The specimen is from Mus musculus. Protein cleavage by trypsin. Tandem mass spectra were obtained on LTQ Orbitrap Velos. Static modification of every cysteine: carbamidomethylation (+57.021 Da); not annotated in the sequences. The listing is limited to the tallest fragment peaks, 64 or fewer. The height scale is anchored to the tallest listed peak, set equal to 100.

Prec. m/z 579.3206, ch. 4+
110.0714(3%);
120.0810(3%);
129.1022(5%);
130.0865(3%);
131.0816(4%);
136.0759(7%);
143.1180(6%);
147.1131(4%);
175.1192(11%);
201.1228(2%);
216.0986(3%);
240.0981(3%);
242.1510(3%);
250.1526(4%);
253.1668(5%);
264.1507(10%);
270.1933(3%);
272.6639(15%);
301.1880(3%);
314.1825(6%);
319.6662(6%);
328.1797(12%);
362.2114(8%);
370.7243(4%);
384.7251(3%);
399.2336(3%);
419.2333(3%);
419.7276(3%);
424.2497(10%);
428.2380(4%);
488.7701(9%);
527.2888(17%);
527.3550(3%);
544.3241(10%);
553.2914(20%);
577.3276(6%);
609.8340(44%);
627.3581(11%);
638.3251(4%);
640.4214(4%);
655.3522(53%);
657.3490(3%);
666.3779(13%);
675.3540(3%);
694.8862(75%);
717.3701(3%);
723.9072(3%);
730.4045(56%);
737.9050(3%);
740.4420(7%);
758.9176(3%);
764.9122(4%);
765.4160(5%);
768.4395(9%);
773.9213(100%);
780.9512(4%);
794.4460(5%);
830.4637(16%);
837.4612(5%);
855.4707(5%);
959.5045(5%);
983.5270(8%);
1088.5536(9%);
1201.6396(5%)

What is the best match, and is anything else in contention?
IREQQLSAGIIEELRQFQR
Confidence: 99%

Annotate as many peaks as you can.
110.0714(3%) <?>;
120.0810(3%) <immonium F>;
129.1022(5%) <?>;
130.0865(3%) <?>;
131.0816(4%) <?>;
136.0759(7%) <?>;
143.1180(6%) <?>;
147.1131(4%) <?>;
175.1192(11%) <y1+>;
201.1228(2%) <int(LS)>;
216.0986(3%) <int(SAG)>;
240.0981(3%) <?>;
242.1510(3%) <int(QL)>;
250.1526(4%) <?>;
253.1668(5%) <b2-NH3+>;
264.1507(10%) <b4++>;
270.1933(3%) <b2+>;
272.6639(15%) <?>;
301.1880(3%) <?>;
314.1825(6%) <?>;
319.6662(6%) <b5-NH3++>;
328.1797(12%) <b5++>;
362.2114(8%) <?>;
370.7243(4%) <?>;
384.7251(3%) <b6++>;
399.2336(3%) <b3+>;
419.2333(3%) <b7-H2O++>;
419.7276(3%) <b7-NH3++>;
424.2497(10%) <y6++>;
428.2380(4%) <b7++>;
488.7701(9%) <y7++>;
527.2888(17%) <b4+>;
527.3550(3%) <?>;
544.3241(10%) <?>;
553.2914(20%) <y8++>;
577.3276(6%) <?>;
609.8340(44%) <y9++>;
627.3581(11%) <a5+>;
638.3251(4%) <b5-NH3+>;
640.4214(4%) <?>;
655.3522(53%) <b5+>;
657.3490(3%) <?>;
666.3779(13%) <y10++>;
675.3540(3%) <?>;
694.8862(75%) <y11++>;
717.3701(3%) <?>;
723.9072(3%) <?>;
730.4045(56%) <y12++>;
737.9050(3%) <?>;
740.4420(7%) <a6+>;
758.9176(3%) <?>;
764.9122(4%) <y13-H2O++>;
765.4160(5%) <y13-H2O++ iso1>;
768.4395(9%) <b6+>;
773.9213(100%) <y13++>;
780.9512(4%) <?>;
794.4460(5%) <?>;
830.4637(16%) <y14++>;
837.4612(5%) <b7-H2O+>;
855.4707(5%) <b7+>;
959.5045(5%) <y7-NH3+>;
983.5270(8%) <b9+>;
1088.5536(9%) <y8-NH3+>;
1201.6396(5%) <y9-NH3+>

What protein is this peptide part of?
Sushi repeat-containing protein SRPX2 (Srpx2, Q8R054), residues 395 to 413.

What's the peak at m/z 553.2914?
That peak, m/z 553.2914, is y8++: the last 8 residues (EELRQFQR), charge 2+.

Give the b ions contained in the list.
b2, b3, b4, b5, b6, b7 and b9.

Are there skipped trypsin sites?
Missed cleavage count: 2; located after R2 and R15.